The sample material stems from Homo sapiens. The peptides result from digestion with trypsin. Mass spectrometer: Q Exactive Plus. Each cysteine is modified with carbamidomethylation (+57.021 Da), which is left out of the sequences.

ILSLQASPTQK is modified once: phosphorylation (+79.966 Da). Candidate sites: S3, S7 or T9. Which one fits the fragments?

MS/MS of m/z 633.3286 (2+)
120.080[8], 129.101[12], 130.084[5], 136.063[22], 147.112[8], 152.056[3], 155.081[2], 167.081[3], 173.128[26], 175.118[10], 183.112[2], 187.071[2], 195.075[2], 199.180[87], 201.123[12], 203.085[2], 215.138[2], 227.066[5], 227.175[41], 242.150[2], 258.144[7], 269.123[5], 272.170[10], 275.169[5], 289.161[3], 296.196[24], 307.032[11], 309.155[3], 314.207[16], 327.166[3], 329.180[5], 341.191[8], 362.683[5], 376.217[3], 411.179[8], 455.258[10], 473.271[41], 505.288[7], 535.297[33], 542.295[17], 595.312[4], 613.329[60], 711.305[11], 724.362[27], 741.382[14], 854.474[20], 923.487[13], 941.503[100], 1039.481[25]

S7, not T9, is consistent with y3 at 376.217 and y4 at 473.271. Compatible with b3 at 314.207 and y6 at 711.305: S7. Not compatible: S3. S7 is the modified position, so the peptide reads ILSLQAS(ph)PTQK.

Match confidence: very high, 99%
Peaks accounted for: 129.101 y1-H2O | 130.084 y1-NH3 | 147.112 y1 | 173.128 internal LS-CO | 183.112 internal LS-H2O | 199.180 a2 | 201.123 internal LS | 227.175 b2 | 242.150 internal LQ | 258.144 y2-NH3 | 275.169 y2 | 296.196 b3-H2O | 309.155 internal PTQ-H2O | 314.207 b3 | 327.166 internal PTQ | 329.180 internal SLQ | 376.217 y3 | 411.179 y7-H2O^2 | 455.258 y4-H2O | 473.271 y4 | 542.295 y5-H3PO4 | 613.329 y6-H3PO4 | 711.305 y6 | 741.382 y7-H3PO4 | 854.474 y8-H3PO4 | 941.503 y9-H3PO4 | 1039.481 y9